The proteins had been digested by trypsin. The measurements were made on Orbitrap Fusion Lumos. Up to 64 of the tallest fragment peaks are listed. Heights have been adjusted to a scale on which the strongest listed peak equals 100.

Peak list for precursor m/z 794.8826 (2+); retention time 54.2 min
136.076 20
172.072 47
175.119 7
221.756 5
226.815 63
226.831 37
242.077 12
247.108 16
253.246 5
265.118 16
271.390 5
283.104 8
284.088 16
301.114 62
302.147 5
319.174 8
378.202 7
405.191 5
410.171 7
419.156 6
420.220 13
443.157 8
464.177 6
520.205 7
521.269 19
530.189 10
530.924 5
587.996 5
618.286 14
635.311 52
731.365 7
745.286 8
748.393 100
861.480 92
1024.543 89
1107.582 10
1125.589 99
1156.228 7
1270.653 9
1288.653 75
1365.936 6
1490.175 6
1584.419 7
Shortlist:
* NGEYTYIINTTSGR (0.99)
Calculated monoisotopic mass: 1587.7529 Da | Mass error: -1.4 ppm | Backbone bonds with an ion: 11 of 13 | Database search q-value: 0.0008 | Observed mass: 1587.751 Da
Peak labels:
748.39,y7
1125.59,y10
861.48,y8
1024.54,y9
1288.65,y11
301.11,b3
635.31,y6
172.07,b2
136.08,Y immonium
521.27,y5
284.09,b3-NH3
247.11,int. YT-H2O
265.12,int. YT
618.29,y6-NH3
420.22,y4
1107.58,y10-H2O
1270.65,y11-H2O
319.17,y3
283.10,b3-H2O
175.12,y1
378.20,int. TYI
731.37,y7-NH3
464.18,b4
302.15,y3-NH3